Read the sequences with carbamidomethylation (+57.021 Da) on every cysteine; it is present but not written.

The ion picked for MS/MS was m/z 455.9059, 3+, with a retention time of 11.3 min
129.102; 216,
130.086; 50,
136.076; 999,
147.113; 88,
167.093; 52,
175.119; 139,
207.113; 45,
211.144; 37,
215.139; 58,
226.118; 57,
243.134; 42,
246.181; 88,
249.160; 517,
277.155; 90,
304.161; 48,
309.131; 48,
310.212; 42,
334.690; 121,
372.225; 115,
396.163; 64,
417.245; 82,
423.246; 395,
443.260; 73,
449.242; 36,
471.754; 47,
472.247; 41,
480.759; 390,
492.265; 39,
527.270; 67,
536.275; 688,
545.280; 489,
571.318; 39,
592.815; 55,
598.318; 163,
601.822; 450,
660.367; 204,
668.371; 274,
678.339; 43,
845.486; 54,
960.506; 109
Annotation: 175.119 y1 | 304.161 y2 | 417.245 y3 | 660.367 y5 | 845.486 y7 | 423.246 y7(2+) | 960.506 y8 | 480.759 y8(2+) | 545.280 y9(2+) | 601.822 y10(2+) | 277.155 b2 | 471.754 y8-18(2+) | 472.247 y8-17(2+) | 536.275 y9-18(2+) | 592.815 y10-18(2+) | 249.160 a2 | 215.139 int. LE-28 | 243.134 int. LE | 372.225 int. KDK | 136.076 immonium Y
Ranking:
1) YLEN[Deamidated]GKDKLER (prob. 99%)
Modifications: deamidation on N4
Theoretical neutral mass: 1364.6936 Da
Explained intensity: 75%
Protein's organism: Homo sapiens
Residues whose order the peaks leave open: G5-K6, D7-K8

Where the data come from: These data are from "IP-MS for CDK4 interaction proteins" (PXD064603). In terms of species, the sample is from Homo sapiens. Sample conditions: strain: HEK-293T; material: cells; genotype: Flag-CDK4 overexpression; treatment: anti-Flag immunoprecipitation; time: 48 h after transfection; extract: Flag M2-agarose pull-down, SDS-PAGE. The peptides come from proteins digested with trypsin. Which instrument and fragmentation? Orbitrap Fusion Lumos and HCD.